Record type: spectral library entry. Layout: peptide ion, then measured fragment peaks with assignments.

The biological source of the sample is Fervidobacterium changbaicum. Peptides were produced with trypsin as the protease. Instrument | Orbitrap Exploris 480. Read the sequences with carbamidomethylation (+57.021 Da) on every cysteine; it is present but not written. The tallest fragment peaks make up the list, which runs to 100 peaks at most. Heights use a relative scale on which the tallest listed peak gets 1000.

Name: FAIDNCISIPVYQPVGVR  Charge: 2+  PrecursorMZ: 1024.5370
129.164;32
154.346;39
175.119;63 y1
191.117;39 a2
219.113;46 b2
226.552;575
256.543;38
275.082;41 int NC
299.098;36
331.212;37 y3
341.629;41
394.060;34
401.219;43
402.101;41
527.330;132 y5
561.268;63 b5
655.377;48
813.451;36
1014.571;1000 y9
1127.663;120 y10
1214.691;302 y11
1327.769;107 y12
1487.785;41 y13
1488.804;58
1602.829;39
1717.838;46 b15
Chance of being right: 98%

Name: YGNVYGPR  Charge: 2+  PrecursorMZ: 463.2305
120.080;40
127.087;18 int GP-CO
129.102;173
130.085;31
136.076;1000 imm(Y)
143.117;17
147.044;28
147.112;55
148.076;39
155.081;31 int GP
156.077;23
157.096;16
157.110;16 y1-H2O
157.133;15
158.092;35 y1-NH3
169.097;15
172.072;18 int GN
172.109;17
173.092;53
173.128;23
175.119;230 y1
178.053;15
183.148;19
185.128;17
186.124;78
189.069;43
193.097;72 a2
200.102;28
201.086;76
215.138;29
219.149;19
221.092;133 b2
226.120;23
226.556;134
228.134;22
229.154;706
244.165;27
254.161;44 y2-H2O
255.145;50 y2-NH3
257.161;71
260.105;20
261.089;25
271.138;16 int GNV
272.171;32 y2
276.102;15
288.138;16
290.114;16
307.142;15 a3
312.166;74 y3-NH3
318.110;19 b3-NH3
323.178;16
329.193;174 y3
335.134;139 b3
339.240;16
341.158;19
359.027;27
360.028;46
364.623;15
372.224;21
375.689;29
376.678;36
384.694;34
385.239;21
389.180;37
389.239;22
389.687;60
397.229;21
398.691;33
399.228;16
406.205;23
406.736;17
430.084;18
436.218;21
445.223;48
446.218;14
455.230;45
475.231;41 y4-NH3
492.255;363 y4
501.223;33
502.236;16
528.269;23
566.293;16
591.324;125 y5
598.274;20
601.312;37
614.386;106
627.334;21
653.321;17
654.304;46
655.300;170
671.327;228
681.311;144
688.340;36 y6-NH3
699.322;384
705.366;160 y6
714.407;41
727.471;19
745.360;125 y7-NH3
762.388;326 y7
773.357;34
Chance of being right: 99%

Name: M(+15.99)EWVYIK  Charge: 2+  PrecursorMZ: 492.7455
120.081;431
125.071;61
127.087;110
129.102;612 y1-H2O
130.086;421 y1-NH3
133.043;124
133.060;663
136.075;1000 imm(Y)
147.113;813 y1
153.102;75
155.081;123
159.091;209 imm(W)
167.081;244
171.113;372
175.119;177
179.048;238
183.149;301
184.108;161
185.092;164
185.165;220
186.123;80
187.071;131
195.076;81
201.123;89
203.103;75
204.099;140
210.124;94
211.145;281
212.101;379
213.159;72
215.139;80
219.083;64
226.542;931
226.573;282
228.135;73
230.095;110
243.080;192
249.090;287 a2
249.159;428
258.091;217
259.074;89 b2-H2O
260.197;300 y2
263.138;139
266.103;71
276.101;755
276.136;74
277.085;129 b2
279.138;170
286.153;142
289.096;103
326.114;166
333.155;71
364.132;74
371.173;133
386.147;306
387.144;75
391.625;142
407.171;89
408.223;115
423.166;70
423.260;231 y3
424.163;146
425.179;76
435.167;102 a3
448.277;80
449.214;107
451.664;76
458.298;92
460.745;198 precursor-CH4SO 2+
463.160;111 b3
465.665;77
497.174;121
498.234;108 b4-CH4SO
499.233;335
500.183;68
510.171;76
510.669;108
511.171;198
519.207;61
522.327;214 y4
524.184;63
533.184;104
545.695;106
556.733;182
559.191;65
559.698;146
561.358;122
564.346;156
581.209;78
602.234;237
616.734;106
661.299;104 b5-CH4SO
665.401;105
708.403;201 y5
710.262;157
771.489;400
773.504;77
837.451;77 y6
847.439;136
994.239;67
Chance of being right: 99%

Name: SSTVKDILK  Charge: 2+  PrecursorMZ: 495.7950
120.081;146
129.066;257
129.102;1000 y1-H2O
130.086;600 y1-NH3
133.043;46
133.061;151
136.076;240
143.118;67
147.076;315 a2
147.113;840 y1
155.118;46
157.133;43
164.109;42
167.081;38
173.129;161 int TV-CO
174.056;52
175.071;246 b2
175.119;212
179.049;56
183.113;109 int TV-H2O
186.124;42
187.107;35
201.123;134 int TV
209.095;55
226.559;361
227.066;44
227.174;60 int IL
229.119;76 int DI
240.098;77
242.150;51
242.186;62 y2-H2O
244.094;118
244.128;83 int KD
247.144;57
258.108;247 b3-H2O
258.143;78
260.197;177 y2
276.100;74
315.181;109
331.175;67
332.158;40
349.189;81
352.204;39
357.216;100 int KDI
373.281;134 y3
399.756;106 y7-H2O 2+
408.763;202 y7 2+
432.253;39
439.238;62
442.294;59
444.245;43 int TVKD
452.279;156 y8 2+
456.280;49 int VKDI
470.296;126 y4-H2O
478.232;42
487.287;55 precursor-NH3 2+
488.306;133 y4
531.267;53
557.335;48
600.295;63 b6-H2O
616.402;336 y5
618.309;351 b6
639.309;44
648.338;205
649.327;44
670.420;59
703.407;58
715.472;234 y6
731.395;276 b7
747.398;142
752.394;154
756.385;39
757.429;74
816.514;219 y7
844.476;64 b8
890.467;36
Chance of being right: 99%